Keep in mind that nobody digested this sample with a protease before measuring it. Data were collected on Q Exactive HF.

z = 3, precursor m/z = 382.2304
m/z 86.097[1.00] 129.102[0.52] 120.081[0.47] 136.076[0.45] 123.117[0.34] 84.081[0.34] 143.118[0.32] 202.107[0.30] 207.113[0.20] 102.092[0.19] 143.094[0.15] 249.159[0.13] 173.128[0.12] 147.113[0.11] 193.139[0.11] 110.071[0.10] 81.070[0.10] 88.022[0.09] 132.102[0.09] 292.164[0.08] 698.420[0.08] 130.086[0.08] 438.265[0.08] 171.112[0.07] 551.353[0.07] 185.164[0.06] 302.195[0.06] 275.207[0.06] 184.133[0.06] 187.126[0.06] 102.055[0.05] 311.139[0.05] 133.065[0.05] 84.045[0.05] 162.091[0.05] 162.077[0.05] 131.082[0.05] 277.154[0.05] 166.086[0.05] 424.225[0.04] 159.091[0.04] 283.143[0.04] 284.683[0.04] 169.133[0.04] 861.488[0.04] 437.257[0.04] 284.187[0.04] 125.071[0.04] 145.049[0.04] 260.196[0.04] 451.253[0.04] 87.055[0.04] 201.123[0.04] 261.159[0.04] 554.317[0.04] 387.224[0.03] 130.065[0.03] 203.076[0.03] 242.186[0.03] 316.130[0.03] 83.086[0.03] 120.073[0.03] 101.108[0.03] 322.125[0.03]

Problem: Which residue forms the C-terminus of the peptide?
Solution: K, that is, lysine.

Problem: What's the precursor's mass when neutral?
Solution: Applying (m/z − 1.00728) × 3 yields 1143.669 Da.

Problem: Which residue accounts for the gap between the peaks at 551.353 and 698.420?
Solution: The step is 147.067; phenylalanine (F) has residue mass 147.068 and matches it.

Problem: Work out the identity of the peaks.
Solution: 147.113 (y1+); 275.207 (y2+); 438.265 (y3+); 551.353 (y4+); 698.420 (y5+); 861.488 (y6+); 171.112 (b2+); 129.102 (y1-H2O+); 130.086 (y1-NH3+); 143.118 (a2+); 84.081 (imm(K-NH3)); 86.097 (imm(L/I)); 101.108 (imm(K)); 120.081 (imm(F)); 136.076 (imm(Y))

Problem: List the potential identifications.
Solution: AVLYFLYKK
Posterior probability: 0.99

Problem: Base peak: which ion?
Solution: Ion imm(L/I) is the peak at m/z 86.097: the immonium ion of leucine or isoleucine.

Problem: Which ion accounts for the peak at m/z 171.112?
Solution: The peak at m/z 171.112 is assigned to b2+, which represents the first 2 residues (AV), charge 1+.

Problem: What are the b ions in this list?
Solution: b2.